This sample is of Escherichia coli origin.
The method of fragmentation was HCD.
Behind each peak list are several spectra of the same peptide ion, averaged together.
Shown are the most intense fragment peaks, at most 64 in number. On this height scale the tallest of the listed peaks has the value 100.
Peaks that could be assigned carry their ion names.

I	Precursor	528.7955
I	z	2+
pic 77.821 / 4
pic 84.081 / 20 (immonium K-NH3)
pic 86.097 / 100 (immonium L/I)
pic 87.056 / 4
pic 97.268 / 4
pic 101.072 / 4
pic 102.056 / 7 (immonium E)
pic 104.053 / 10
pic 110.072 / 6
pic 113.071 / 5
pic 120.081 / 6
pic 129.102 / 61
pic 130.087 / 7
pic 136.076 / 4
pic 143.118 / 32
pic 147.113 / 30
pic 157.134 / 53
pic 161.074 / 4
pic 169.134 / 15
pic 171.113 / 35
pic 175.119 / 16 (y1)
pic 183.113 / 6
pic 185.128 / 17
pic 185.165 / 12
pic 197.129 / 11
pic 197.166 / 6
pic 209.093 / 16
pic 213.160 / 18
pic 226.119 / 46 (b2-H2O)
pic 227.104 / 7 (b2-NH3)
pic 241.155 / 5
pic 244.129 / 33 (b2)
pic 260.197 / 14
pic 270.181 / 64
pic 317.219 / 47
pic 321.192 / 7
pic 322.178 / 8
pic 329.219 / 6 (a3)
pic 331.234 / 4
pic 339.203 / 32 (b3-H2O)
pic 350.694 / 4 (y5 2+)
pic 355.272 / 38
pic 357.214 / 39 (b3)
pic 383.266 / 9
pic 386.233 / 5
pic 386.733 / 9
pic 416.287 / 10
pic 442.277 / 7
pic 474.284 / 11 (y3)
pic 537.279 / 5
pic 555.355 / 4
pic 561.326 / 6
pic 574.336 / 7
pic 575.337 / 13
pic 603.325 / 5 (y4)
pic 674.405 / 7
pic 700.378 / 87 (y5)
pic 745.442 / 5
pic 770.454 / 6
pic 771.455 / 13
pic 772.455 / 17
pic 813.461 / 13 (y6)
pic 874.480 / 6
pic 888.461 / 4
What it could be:
  DKLPELWR (confident, 99%)
Formula: C49H77N13O13
Calculated monoisotopic mass: 1055.5764 Da
Share of listed intensity explained: 38%
Backbone bonds with an ion: 5 of 7
Protein match: DNA-binding transcriptional repressor RacR (racR, P76062)
Location: 53-60
Organism: Escherichia coli
Order not fixed by the main ion series: D1-K2, L6-W7